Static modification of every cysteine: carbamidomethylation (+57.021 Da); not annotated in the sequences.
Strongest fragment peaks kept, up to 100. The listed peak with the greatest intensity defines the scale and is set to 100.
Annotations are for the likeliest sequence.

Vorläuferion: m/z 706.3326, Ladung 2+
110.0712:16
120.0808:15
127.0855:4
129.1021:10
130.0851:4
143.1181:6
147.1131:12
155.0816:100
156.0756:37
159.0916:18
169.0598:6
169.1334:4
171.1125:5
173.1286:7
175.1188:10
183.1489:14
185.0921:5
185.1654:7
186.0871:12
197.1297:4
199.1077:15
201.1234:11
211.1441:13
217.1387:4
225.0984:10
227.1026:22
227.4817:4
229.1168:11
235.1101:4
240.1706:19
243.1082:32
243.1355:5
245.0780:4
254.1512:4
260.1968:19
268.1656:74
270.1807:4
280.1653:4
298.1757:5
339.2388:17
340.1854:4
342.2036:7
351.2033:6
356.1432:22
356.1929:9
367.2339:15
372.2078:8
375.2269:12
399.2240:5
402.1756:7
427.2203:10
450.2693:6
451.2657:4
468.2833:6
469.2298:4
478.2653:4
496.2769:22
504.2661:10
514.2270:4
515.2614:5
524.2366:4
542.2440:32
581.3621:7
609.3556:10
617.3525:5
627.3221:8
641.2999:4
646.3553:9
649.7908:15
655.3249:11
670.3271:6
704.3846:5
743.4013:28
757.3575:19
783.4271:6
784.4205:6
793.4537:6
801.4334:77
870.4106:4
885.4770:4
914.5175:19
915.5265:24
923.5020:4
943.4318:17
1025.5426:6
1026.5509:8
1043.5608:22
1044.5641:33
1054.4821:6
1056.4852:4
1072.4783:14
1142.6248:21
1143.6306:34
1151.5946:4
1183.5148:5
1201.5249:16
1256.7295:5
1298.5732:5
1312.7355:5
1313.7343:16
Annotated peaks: Imm-H (110.07); y1 (156.08); Imm-W (159.09); a2 (183.15); b2 (211.14); y2-18 (225.10); y2 (243.11); b3 (340.19); int PEE (356.14); y3 (356.19); int WSQ (402.18); b4 (469.23); int SQWL (515.26); y10(2+) (649.79); y5 (670.33); y6 (757.36); b7 (870.41); y7 (943.43); y8-18 (1054.48); b8 (1056.49); y8 (1072.48); y9-18 (1183.51); y9 (1201.52); y10 (1298.57)
Peptide: LPEEWSQWLSH
Probability: 99%
Chemical formula: C66H90N16O19 | Calculated mass: 1410.6568 Da | Error: -4.4 ppm | Explained intensity: 23% | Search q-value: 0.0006 | From protein: Heat shock protein beta-1 (HSPB1, Q3T149) | Location: 39-49 | Order not fixed by the main ion series: none

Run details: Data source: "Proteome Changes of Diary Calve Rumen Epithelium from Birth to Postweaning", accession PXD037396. Organism: Bos taurus. The study follows how the rumen epithelium of dairy calves changes in protein make-up from birth to after weaning. Male Holstein calves were sampled at day 0, 30, 60 and 90 of age, five per age. Their rumen epithelium was profiled by label-free shotgun proteomics. Peptides were generated by digestion with trypsin. How were the spectra acquired? On Q Exactive HF, using HCD.